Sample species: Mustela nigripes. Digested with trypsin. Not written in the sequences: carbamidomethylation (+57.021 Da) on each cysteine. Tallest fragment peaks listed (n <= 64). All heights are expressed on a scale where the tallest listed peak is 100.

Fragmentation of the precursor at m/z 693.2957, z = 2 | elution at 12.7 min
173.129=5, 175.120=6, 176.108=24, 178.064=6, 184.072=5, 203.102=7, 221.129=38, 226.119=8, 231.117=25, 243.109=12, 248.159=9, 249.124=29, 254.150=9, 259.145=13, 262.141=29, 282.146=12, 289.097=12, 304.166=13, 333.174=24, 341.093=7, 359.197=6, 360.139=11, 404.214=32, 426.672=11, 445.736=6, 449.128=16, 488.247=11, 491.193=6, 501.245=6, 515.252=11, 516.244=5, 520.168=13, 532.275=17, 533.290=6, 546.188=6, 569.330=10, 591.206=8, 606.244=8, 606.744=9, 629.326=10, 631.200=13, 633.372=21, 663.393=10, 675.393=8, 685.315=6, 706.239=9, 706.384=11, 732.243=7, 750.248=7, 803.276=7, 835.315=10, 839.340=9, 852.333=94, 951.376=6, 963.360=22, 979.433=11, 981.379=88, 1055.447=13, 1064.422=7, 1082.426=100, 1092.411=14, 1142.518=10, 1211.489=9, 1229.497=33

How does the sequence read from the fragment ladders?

In neutral form, the 2+ precursor at m/z 693.2957 has a mass of 1384.577 Da.

Series: y; read from: C-terminus; start: water plus a proton (19.018):
y2 262.141: +243.123 = a gap, perhaps D + K, or R + S
y3 333.174: +71.033 = A
y4 404.214: +71.040 = A
y5 532.275: +128.061 = Q
y7 852.333: +320.058 = possibly C(+57.02) + C(+57.02)
y8 981.379: +129.046 = E
y9 1082.426: +101.047 = T
y10 1229.497: +147.071 = F
Gap between the last y ion and the whole peptide (MH+): 156.09 = a gap, perhaps R, or G + V

What the steps support is [gap 156.09]FTE[gap 320.058]QAA[gap 243.123]; they leave the rest open.

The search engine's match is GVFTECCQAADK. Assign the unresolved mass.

156.09 = GV (calculated 156.090)
320.058 = C(+57.02)C(+57.02) (calculated 320.061)
243.123 = DK (calculated 243.122)
Total: 1384.575 Da calculated, 1384.577 Da from the precursor.

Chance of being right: 99%
Labelled peaks: 262.141 is y2, 333.174 is y3, 404.214 is y4, 532.275 is y5, 852.333 is y7, 426.672 is y7(2+), 981.379 is y8, 491.193 is y8(2+), 1082.426 is y9, 1229.497 is y10, 304.166 is b3, 515.252 is y5-17, 835.315 is y7-17, 963.360 is y8-18, 1064.422 is y9-18, 1211.489 is y10-18, 606.244 is y10-18(2+), 606.744 is y10-17(2+), 516.244 is b5-18, 221.129 is int FT-28, 249.124 is int FT, 289.097 is int CQ, 449.128 is int CCQ, 520.168 is int CCQA